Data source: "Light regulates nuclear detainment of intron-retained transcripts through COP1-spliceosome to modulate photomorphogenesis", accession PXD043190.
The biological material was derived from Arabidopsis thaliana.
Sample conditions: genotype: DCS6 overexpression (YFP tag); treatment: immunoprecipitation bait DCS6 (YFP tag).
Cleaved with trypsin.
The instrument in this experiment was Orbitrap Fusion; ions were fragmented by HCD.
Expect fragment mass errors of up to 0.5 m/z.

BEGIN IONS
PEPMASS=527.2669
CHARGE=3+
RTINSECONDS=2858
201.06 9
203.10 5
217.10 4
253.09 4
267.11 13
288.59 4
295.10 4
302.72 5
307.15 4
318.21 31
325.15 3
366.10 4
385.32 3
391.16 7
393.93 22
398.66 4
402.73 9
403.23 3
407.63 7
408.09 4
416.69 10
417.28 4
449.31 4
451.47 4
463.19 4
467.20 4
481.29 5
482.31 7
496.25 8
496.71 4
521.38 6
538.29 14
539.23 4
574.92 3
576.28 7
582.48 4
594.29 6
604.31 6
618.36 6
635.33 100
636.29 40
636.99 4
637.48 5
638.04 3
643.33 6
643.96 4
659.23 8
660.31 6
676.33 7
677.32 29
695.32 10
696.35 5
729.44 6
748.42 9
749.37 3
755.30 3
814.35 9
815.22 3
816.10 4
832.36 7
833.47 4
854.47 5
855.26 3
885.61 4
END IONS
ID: EVHDLTHLPFSER
Confidence: 99%
Competing matches: -
Bond coverage: 8 of 12
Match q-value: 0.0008
Precursor neutral mass: 1578.779 Da
Stretches of unproven order: E1-V2, H3-D4, S11-R13
Fragment ions: 201.06 is a2 | 318.21 is y5++ | 391.16 is y3 | 416.69 is b7++ | 463.19 is b4-H2O | 481.29 is b4 | 538.29 is y4 | 539.23 is y4 isotope | 576.28 is b5-H2O | 594.29 is b5 | 635.33 is y5 | 636.29 is y5 isotope | 676.33 is y11++ | 677.32 is b6-H2O | 695.32 is b6 | 696.35 is b6 isotope | 748.42 is y6 | 749.37 is y6 isotope | 814.35 is b7-H2O | 815.22 is b7-H2O isotope | 832.36 is b7 | 833.47 is b7 isotope